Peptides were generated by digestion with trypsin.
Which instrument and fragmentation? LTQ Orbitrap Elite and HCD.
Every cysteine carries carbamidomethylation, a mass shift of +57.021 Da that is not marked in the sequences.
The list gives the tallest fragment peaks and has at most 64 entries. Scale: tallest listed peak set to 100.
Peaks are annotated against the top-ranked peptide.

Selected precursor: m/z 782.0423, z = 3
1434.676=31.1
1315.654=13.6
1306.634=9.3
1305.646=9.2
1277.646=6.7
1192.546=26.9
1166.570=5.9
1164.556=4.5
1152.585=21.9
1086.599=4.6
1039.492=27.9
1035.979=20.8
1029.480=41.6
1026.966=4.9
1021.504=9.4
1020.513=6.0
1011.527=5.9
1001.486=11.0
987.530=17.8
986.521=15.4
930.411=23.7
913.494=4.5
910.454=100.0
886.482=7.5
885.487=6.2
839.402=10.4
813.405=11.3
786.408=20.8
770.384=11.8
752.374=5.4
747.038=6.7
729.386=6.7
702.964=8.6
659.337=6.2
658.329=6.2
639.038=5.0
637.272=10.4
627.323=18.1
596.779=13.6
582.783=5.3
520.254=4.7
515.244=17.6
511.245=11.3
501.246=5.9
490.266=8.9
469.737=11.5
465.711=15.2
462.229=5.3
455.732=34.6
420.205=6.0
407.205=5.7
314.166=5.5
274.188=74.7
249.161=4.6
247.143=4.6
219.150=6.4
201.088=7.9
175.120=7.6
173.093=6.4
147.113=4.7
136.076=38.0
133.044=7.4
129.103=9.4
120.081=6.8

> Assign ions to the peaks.
imm C(cam) 133.044
imm Y 136.076
y1 175.120
y2 274.188
y5(2+) 314.166
y6(2+) 407.205
y7(2+) 455.732
b9(2+) 465.711
y4 490.266
y8-H2O(2+) 511.245
b10(2+) 515.244
y8(2+) 520.254
b11(2+) 596.779
y5 627.323
int(PWHTD) 637.272
y10(2+) 658.329
b8-H2O 752.374
b8 770.384
y6 813.405
y7 910.454
b9 930.411
a10 1001.486
y8-H2O 1021.504
b18-H2O(2+) 1026.966
b10 1029.480
b18(2+) 1035.979
y8 1039.492
y9 1152.585
a11 1164.556
b11 1192.546
b12 1305.646
y10 1315.654
b13 1434.676

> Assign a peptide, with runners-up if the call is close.
ESARPTGACVYLEPWHTDVR [high]